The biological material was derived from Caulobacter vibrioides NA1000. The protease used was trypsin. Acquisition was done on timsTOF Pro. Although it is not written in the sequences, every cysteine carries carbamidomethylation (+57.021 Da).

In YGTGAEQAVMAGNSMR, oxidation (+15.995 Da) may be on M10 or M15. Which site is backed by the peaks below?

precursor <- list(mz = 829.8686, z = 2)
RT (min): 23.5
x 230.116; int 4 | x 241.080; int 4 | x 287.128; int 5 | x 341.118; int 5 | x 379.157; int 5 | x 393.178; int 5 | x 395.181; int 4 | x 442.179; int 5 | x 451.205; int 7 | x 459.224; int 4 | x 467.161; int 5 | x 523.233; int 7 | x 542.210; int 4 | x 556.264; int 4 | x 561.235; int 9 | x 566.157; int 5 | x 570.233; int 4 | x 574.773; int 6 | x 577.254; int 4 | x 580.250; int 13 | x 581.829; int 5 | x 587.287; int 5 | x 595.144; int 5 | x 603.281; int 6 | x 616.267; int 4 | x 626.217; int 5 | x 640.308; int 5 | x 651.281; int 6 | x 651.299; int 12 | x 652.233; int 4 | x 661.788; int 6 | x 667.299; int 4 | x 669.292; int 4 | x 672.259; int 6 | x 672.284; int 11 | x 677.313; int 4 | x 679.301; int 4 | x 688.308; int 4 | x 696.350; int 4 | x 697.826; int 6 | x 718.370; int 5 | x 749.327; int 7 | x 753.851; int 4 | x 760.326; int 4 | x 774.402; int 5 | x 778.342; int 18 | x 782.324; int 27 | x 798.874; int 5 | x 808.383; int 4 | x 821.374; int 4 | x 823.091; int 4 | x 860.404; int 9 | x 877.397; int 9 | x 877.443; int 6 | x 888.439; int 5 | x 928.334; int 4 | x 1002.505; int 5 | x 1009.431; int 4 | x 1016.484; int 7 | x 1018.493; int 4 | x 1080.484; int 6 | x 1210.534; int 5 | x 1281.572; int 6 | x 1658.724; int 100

The modified site is M15, giving YGTGAEQAVMAGNSM(+15.99)R. M15, not M10, is consistent with y4 at 523.233, y5 at 580.250 and y6 at 651.281.

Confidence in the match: 0.99
Assigned peaks: 523.233 (y4), 580.250 (y5), 651.281 (y6), 782.324 (y7), 1080.484 (y10), 669.292 (y13++), 379.157 (b4), 778.342 (b8), 877.397 (b9), 459.224 (y4-CH4SO), 587.287 (y6-CH4SO), 1016.484 (y10-CH4SO), 561.235 (b6-H2O), 760.326 (b8-H2O)